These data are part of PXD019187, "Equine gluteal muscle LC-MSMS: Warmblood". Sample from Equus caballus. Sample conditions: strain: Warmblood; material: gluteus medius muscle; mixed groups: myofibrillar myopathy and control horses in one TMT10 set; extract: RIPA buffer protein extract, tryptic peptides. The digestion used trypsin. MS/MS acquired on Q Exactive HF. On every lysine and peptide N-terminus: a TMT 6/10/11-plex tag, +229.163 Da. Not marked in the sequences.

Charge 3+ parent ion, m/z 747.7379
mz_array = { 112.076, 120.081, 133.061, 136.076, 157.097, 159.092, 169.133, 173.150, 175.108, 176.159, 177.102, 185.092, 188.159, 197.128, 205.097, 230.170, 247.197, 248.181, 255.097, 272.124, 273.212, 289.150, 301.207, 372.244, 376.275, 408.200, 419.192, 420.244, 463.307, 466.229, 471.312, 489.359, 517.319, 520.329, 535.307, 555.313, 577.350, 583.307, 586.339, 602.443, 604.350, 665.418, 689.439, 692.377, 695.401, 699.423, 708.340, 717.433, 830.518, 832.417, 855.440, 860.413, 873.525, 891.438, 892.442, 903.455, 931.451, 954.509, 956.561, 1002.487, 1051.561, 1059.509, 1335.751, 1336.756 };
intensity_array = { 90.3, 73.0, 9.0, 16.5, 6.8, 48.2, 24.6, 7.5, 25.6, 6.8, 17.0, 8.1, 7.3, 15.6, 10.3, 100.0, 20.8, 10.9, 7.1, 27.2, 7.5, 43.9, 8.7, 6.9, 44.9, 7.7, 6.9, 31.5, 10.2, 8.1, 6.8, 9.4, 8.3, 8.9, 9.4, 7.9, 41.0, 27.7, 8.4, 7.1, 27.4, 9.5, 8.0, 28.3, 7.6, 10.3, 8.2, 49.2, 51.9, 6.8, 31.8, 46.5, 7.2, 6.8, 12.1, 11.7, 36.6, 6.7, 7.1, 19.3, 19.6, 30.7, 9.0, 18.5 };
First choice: STVSLIWSSPVYDGGSK - 0.99
Calculated monoisotopic mass: 2240.2094 Da
Error: -7.8 ppm
Matched intensity: 42%
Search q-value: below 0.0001
Source protein: Titin (TTN, A0A5F5PKC5)
Residues: 29843-29859
Residues whose order the peaks leave open: S1-V3, W7-S9
Annotated peaks: y1 at 376.275; y2 at 463.307; y3 at 520.329; y4 at 577.350; y5 at 692.377; y6 at 855.440; y7 at 954.509; y8 at 1051.561; b3 at 517.319; b4 at 604.350; b5 at 717.433; b6 at 830.518; b4-H2O at 586.339; b5-H2O at 699.423; a5 at 689.439; internal-SSP at 272.124; immonium Y at 136.076; immonium W at 159.092; tag ion at 230.170